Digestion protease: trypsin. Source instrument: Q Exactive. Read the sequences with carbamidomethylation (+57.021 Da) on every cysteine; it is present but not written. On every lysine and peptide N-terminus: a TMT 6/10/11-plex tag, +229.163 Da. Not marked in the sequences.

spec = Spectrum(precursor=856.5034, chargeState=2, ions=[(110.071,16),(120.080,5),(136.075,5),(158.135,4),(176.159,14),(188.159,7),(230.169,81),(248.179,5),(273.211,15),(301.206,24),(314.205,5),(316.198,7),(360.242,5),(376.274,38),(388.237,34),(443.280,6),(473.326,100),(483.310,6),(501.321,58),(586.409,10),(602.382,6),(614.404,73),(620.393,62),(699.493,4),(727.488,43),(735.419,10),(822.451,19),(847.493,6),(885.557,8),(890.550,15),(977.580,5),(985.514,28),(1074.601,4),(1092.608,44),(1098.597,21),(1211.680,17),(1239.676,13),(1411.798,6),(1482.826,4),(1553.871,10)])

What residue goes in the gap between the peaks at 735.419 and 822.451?
The interval measures 87.032 and matches serine (S), residue mass 87.032.

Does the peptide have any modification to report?
None to report.

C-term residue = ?
The residue is lysine (K).

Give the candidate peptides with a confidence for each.
ASLIIYSDFPK
Estimated confidence: very strong, 99%
Not ruled out: -

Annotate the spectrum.
120.080 is imm F, 136.075 is imm Y, 230.169 is whole tag, 273.211 is a1, 301.206 is b1, 314.205 is internal SLI, 360.242 is a2, 376.274 is y1, 388.237 is b2, 473.326 is y2, 483.310 is b3-18, 501.321 is b3, 586.409 is a4, 602.382 is y3-18, 614.404 is b4, 620.393 is y3, 699.493 is a5, 727.488 is b5, 735.419 is y4, 822.451 is y5, 847.493 is precursor-18^2, 890.550 is b6, 977.580 is b7, 985.514 is y6, 1074.601 is b8-18, 1092.608 is b8, 1098.597 is y7, 1211.680 is y8, 1239.676 is b9, 1411.798 is y10

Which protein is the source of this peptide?
VWFA domain-containing protein (NEMVEDRAFT_v1g94121, A7RUS5), residues 57 to 67 (shared; other genes: 1).

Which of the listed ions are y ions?
y1, y2, y3, y4, y5, y6, y7, y8 and y10.

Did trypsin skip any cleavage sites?
It has none.

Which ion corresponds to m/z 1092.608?
m/z 1092.608 = b8; the first 8 residues (ASLIIYSD), charge 1+.